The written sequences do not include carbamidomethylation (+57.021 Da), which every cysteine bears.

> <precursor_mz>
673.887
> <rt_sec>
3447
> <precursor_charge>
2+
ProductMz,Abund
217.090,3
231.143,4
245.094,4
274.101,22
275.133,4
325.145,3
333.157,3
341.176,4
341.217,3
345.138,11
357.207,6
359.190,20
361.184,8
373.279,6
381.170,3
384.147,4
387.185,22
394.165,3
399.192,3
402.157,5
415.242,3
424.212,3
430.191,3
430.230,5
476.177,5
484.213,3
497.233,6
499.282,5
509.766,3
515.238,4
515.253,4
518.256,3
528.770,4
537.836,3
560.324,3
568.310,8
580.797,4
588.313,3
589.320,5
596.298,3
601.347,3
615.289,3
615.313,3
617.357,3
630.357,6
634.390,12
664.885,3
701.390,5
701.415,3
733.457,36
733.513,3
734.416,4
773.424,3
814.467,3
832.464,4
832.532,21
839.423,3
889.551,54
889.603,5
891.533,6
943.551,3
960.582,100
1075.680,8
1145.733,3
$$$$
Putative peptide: SDAIAGVVNFILK [99%]
PTMs: none; Chemical formula: C62H103N15O18; Intensity explained: 63%; Bonds covered: 7 of 12; Species: Caulobacter vibrioides; Residues whose order the peaks leave open: S1-A3, N9-F10, I11-K13
Labelled peaks:
274.10	b3
341.22	IAGV internal
359.19	a4
361.18	VNF internal
373.28	y3
387.19	b4
497.23	b6-H2O
515.24	b6
596.30	b7-H2O
617.36	y5-NH3
634.39	y5
664.89	precursor-H2O 2+
733.46	y6
832.53	y7
889.55	y8
943.55	y9-NH3
960.58	y9

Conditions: Sample source (organism): Caulobacter vibrioides NA1000. Conditions of this sample: strain: NA1000; medium: PYE. Protease for the digest: trypsin. The instrument was timsTOF Pro.